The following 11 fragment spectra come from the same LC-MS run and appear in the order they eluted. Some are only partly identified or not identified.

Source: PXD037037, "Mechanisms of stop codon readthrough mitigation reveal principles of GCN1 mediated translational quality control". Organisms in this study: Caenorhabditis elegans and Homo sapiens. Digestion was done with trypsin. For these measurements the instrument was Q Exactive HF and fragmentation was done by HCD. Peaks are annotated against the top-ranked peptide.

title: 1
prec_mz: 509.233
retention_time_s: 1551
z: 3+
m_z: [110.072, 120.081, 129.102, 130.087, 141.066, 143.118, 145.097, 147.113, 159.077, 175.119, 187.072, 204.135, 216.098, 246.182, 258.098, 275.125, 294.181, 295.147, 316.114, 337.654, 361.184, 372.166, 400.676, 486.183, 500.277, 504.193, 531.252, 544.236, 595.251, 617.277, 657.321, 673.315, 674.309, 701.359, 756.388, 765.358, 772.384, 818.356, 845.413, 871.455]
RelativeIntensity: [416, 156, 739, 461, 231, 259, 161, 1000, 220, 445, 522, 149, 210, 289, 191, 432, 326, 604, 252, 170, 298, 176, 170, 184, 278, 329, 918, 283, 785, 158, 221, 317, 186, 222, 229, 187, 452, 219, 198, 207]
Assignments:
y1: 175.119
y3: 361.184
y5: 595.251
y7: 765.358
b2: 275.125
b5: 504.193
b6: 617.277
b7^2: 337.654
b9: 818.356
y7-CH4SO: 701.359
y9-CH4SO: 845.413
y11-H2O^2: 531.252
b5-H2O: 486.183
b8-H2O^2: 372.166
b9-H2O^2: 400.676
Imm-H: 110.072
Possible sequences:
1) HHN(deam)GGIGSGISM(ox)GER (prob. 95%)
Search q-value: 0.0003

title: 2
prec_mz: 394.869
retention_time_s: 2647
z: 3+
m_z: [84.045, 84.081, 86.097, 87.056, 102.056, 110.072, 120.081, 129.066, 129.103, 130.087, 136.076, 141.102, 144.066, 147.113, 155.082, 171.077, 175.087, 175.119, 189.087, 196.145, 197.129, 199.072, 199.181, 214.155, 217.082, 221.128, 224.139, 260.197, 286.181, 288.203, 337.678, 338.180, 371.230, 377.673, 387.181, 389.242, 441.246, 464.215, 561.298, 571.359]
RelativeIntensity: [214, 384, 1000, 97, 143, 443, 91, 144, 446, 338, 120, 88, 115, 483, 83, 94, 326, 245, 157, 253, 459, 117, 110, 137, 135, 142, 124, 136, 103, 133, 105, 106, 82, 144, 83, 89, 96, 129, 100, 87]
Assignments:
y1: 147.113
y6^2: 387.181
y1-H2O: 129.103
y1-NH3: 130.087
b2-H2O: 224.139
a2: 214.155
Imm-Q-NH3: 84.045
Imm-K-NH3: 84.081
Imm-L/I: 86.097
Imm-H: 110.072
Possible sequences:
1) QLPAHTDAW(ox)K (prob. 30%)
2) TSSTSSSTPSLK (prob. 15%)
3) QLPAH(ox)TDAWK (prob. 5%)
4) other (prob. 50%)

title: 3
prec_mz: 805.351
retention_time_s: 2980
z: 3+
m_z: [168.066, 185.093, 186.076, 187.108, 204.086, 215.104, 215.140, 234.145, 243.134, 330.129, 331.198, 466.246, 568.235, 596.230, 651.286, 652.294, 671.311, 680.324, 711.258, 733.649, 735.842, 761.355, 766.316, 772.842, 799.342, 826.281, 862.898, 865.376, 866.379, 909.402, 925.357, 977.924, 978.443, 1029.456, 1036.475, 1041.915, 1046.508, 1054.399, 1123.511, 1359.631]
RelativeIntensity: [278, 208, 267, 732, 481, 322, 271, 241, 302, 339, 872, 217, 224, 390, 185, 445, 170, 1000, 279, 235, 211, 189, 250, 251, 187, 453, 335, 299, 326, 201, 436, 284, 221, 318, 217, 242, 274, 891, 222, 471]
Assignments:
y2: 234.145
y3: 331.198
y8^2: 466.246
y9: 1046.508
y12: 1359.631
y12^2: 680.324
y16^2: 909.402
y17^2: 977.924
y19^3: 733.649
b2: 215.104
b3: 330.129
b5: 596.230
b6: 711.258
b7: 826.281
b8: 925.357
b9: 1054.399
b18^2: 1041.915
y12-H2O^2: 671.311
y13-H2O^2: 735.842
a2: 187.108
a5: 568.235
parent-NH3^3: 799.342
int. PS: 185.093
Possible sequences:
1) DVDEHDDVEPSEDVERSEPSK as its M+1 isotope (prob. 99%)
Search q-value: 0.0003

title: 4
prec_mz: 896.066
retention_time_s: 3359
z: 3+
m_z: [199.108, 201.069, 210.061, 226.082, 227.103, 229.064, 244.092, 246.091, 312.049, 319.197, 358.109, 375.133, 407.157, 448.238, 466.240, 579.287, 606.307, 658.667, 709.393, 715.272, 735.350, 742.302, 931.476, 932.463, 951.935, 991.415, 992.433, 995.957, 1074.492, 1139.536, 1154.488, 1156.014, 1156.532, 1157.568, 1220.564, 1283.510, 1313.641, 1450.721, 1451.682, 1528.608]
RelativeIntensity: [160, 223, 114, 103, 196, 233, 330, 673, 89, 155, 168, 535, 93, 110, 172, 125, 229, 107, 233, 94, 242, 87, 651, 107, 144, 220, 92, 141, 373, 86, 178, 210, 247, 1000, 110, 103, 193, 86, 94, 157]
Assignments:
y3: 319.197
y4: 448.238
y6: 606.307
y7: 735.350
y9: 931.476
y9^2: 466.240
y11: 1157.568
y11^2: 579.287
y13: 1313.641
y14: 1450.721
y18^2: 951.935
y21^2: 1074.492
y22^2: 1156.014
y23^2: 1220.564
b2: 246.091
b3: 375.133
b13^2: 715.272
b14: 1528.608
b2-NH3: 229.064
b3-NH3: 358.109
int. PE-CO: 199.108
int. NE-H2O: 226.082
int. PE: 227.103
int. NE: 244.092
int. NEY: 407.157
Possible sequences:
1) MNEYGTSGEHEHGVPEPVEGTETAK as its M+1 isotope (prob. 99%)
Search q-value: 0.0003

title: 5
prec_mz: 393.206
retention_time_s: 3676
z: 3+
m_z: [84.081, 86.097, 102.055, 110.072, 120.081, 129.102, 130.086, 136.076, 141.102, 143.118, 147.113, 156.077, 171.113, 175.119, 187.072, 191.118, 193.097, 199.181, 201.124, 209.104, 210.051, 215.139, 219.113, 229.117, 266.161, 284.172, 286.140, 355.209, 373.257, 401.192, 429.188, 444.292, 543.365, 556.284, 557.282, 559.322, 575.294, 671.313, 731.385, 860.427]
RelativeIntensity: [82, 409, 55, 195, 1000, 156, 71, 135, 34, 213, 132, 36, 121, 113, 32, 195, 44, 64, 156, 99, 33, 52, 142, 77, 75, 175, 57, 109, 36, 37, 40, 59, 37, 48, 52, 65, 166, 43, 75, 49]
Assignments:
y1: 147.113
y2: 284.172
y3: 355.209
y5: 575.294
y7: 731.385
y8: 860.427
b2: 219.113
y1-H2O: 129.102
y1-NH3: 130.086
y2-H2O: 266.161
a2: 191.118
int. AV-CO: 143.118
int. AV: 171.113
int. EG: 187.072
int. VE-CO: 201.124
int. AH: 209.104
int. VE: 229.117
int. VEG: 286.140
int. GYAH: 429.188
Imm-K-NH3: 84.081
Imm-E: 102.055
Imm-H: 110.072
Imm-F: 120.081
Imm-Y: 136.076
Possible sequences:
1) FAVEGVGYAHK (prob. 99%)
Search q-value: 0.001

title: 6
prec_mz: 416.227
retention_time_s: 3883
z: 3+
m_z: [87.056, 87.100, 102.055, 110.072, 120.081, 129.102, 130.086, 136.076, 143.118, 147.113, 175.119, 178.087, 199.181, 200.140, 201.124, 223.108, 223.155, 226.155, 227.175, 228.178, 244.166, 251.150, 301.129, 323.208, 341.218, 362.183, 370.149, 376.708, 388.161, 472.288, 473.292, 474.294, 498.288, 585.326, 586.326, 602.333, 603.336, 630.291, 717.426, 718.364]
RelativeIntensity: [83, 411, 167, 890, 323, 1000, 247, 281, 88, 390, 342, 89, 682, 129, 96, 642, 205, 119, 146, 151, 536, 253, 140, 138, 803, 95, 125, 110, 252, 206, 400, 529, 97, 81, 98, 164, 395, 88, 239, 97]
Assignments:
y1: 147.113
y2: 244.166
y3: 341.218
y8^2: 498.288
b3: 388.161
b5: 630.291
y1-H2O: 129.102
y1-NH3: 130.086
y2-H2O: 226.155
y3-H2O: 323.208
b3-H2O: 370.149
a2: 223.108
int. HL-CO: 223.155
int. HL: 251.150
int. YH: 301.129
Imm-E: 102.055
Imm-H: 110.072
Imm-F: 120.081
Imm-Y: 136.076
Possible sequences:
1) SYHLEFKPPK as its M+1 isotope (prob. 99%)
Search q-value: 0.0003

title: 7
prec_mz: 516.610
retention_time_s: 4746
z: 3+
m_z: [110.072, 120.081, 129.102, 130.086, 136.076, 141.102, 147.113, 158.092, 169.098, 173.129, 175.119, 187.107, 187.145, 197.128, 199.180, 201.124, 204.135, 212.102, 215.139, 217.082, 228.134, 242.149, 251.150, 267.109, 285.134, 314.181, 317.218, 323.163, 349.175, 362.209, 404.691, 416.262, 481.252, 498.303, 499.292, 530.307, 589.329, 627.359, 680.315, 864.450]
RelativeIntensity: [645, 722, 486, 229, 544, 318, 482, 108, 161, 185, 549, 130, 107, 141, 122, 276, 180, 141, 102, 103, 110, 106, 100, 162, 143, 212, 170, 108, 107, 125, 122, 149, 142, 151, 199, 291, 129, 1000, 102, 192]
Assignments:
y1: 175.119
y4: 416.262
y5: 530.307
y6: 627.359
y6^2: 314.181
b2: 285.134
b5: 680.315
b6^2: 404.691
y1-NH3: 158.092
y7-NH3^2: 362.209
int. PN: 212.102
int. LQ: 242.149
int. HE: 267.109
Imm-H: 110.072
Imm-F: 120.081
Possible sequences:
1) FHEH(ox)LQLPNAGIR (prob. 65%)
2) other (prob. 35%)

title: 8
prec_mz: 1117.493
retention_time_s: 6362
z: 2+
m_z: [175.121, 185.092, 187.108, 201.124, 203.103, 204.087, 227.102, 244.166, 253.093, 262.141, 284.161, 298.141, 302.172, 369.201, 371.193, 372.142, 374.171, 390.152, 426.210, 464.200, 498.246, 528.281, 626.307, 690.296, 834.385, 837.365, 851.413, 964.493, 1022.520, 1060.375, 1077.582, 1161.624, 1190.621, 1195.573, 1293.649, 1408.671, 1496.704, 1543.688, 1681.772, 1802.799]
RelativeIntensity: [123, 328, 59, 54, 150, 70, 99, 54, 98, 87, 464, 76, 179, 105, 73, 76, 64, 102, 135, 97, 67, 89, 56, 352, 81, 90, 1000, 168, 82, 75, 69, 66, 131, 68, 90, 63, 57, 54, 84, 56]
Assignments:
y2: 262.141
y4: 464.200
y6: 690.296
y7: 837.365
b2: 253.093
b3: 390.152
b3-H2O: 372.142
Possible sequences:
1) DHHGFSGNDAPIFFPESDDK as its M+2 isotope (prob. 90%)
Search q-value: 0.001

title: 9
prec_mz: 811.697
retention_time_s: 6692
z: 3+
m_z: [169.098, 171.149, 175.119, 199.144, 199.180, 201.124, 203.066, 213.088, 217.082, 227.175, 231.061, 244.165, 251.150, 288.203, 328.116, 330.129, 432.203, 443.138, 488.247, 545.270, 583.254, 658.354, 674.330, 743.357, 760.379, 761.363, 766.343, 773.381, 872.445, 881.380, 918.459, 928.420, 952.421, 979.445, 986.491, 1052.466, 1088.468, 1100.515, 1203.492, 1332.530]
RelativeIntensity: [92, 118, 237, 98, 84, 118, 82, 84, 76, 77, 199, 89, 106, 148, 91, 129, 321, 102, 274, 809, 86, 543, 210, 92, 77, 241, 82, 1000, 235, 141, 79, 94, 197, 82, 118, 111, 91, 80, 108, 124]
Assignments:
y1: 175.119
y4: 488.247
y5: 545.270
y6: 658.354
y7: 773.381
y8: 872.445
y9: 986.491
b3: 432.203
b5: 674.330
b6: 761.363
b9: 1088.468
b10: 1203.492
b11: 1332.530
b6-H2O: 743.357
int. DD-CO: 203.066
int. PD: 213.088
int. ES: 217.082
int. DD: 231.061
int. HL: 251.150
int. PDD: 328.116
int. PDDD: 443.138
Possible sequences:
1) FFHLESPDDDENNVDLGPSER as its M+1 isotope (prob. 99%)
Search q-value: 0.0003

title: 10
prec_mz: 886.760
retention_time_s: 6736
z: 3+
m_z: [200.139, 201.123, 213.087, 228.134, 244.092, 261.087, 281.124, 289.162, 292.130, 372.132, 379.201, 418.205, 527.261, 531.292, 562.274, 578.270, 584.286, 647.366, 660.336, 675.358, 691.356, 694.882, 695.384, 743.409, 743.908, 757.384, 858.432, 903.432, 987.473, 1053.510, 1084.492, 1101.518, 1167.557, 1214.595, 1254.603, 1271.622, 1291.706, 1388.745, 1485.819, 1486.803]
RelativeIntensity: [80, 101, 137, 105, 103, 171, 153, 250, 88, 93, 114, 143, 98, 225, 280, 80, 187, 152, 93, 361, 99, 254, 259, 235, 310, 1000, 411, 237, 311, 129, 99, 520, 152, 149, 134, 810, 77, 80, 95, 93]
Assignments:
y2: 289.162
y3: 418.205
y4: 531.292
y5: 660.336
y6: 757.384
y7: 858.432
y8: 987.473
y9: 1101.518
y10: 1214.595
y11: 1271.622
b2: 292.130
b4: 562.274
b5: 675.358
b7: 903.432
y9-NH3: 1084.492
y11-NH3: 1254.603
a5: 647.366
int. NI-CO: 200.139
int. DP: 213.087
int. NI: 228.134
int. NE: 244.092
int. PC(cam)N: 372.132
Possible sequences:
1) YQNRIP(ox)DPC(cam)NIGLNETPEIENR (prob. 70%)
2) other (prob. 30%)

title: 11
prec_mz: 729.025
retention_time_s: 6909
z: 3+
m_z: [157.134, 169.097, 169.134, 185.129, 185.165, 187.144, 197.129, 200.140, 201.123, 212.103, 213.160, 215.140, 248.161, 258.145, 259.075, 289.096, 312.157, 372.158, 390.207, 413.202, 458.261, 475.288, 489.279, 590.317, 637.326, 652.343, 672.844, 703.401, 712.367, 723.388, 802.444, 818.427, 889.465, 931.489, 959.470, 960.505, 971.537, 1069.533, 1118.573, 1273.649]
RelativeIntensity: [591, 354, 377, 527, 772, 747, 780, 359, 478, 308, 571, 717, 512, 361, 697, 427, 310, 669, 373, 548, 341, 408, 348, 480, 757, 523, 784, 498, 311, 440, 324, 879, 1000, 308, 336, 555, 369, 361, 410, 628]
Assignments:
y2: 248.161
y4: 475.288
y5: 590.317
y6: 703.401
y7: 818.427
y8: 889.465
y9: 960.505
y11: 1118.573
b2: 215.140
y4-NH3: 458.261
b2-H2O: 197.129
b4-H2O: 413.202
a2: 187.144
int. AC(cam)G: 289.096
Possible sequences:
1) LTESIYAC(cam)GAGTAADLDQVTK as its M+1 isotope (prob. 90%)
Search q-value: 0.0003